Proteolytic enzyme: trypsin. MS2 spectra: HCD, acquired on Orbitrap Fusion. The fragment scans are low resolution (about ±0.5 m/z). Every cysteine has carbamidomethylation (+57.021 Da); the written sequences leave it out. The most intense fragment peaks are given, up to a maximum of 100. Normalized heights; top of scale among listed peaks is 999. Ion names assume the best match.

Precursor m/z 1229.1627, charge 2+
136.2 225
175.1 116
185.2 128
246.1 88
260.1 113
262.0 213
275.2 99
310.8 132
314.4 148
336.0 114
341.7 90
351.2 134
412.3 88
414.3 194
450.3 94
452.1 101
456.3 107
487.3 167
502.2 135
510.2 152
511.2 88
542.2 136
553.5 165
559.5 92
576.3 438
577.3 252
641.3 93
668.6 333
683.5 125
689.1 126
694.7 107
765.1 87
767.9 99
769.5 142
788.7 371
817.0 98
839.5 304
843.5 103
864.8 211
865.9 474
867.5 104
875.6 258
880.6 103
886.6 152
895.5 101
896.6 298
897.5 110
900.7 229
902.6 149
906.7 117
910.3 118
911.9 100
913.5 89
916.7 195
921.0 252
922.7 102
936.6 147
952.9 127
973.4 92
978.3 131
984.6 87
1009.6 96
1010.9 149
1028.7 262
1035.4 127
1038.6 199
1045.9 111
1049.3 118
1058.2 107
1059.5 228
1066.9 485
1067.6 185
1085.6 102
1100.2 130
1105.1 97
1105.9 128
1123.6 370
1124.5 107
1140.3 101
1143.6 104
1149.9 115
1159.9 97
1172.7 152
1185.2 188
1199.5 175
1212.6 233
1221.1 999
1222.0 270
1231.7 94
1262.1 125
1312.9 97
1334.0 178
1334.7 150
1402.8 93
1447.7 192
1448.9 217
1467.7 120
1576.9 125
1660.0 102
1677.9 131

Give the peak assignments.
{"precursor-NH3²⁺": 1221.1, "y19²⁺": 1066.9, "y5": 576.3, "y7 or y13²⁺": 788.7, "b7": 668.6, "y12 isotope": 1448.9, "y2": 262.0, "y8": 916.7, "y12": 1447.7, "b6": 553.5, "y21²⁺": 1172.7, "a2": 185.2, "y1": 175.1, "y15²⁺": 895.5, "y17²⁺": 1009.6, "a5": 412.3}

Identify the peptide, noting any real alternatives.
LVIGGLDITQNCKEQLVNTVSR (99%)

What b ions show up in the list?
b6 and b7.

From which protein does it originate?
Uncharacterized protein (BK022_18665, A0A1S1NXN7), residues 38 to 59 (shared; other genes: 2).

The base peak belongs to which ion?
At m/z 1221.1 the ion is precursor-NH3²⁺, which denotes the whole peptide after loss of ammonia.

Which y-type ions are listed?
y1, y2, y5, y8, y12, y15, y17, y19 and y21.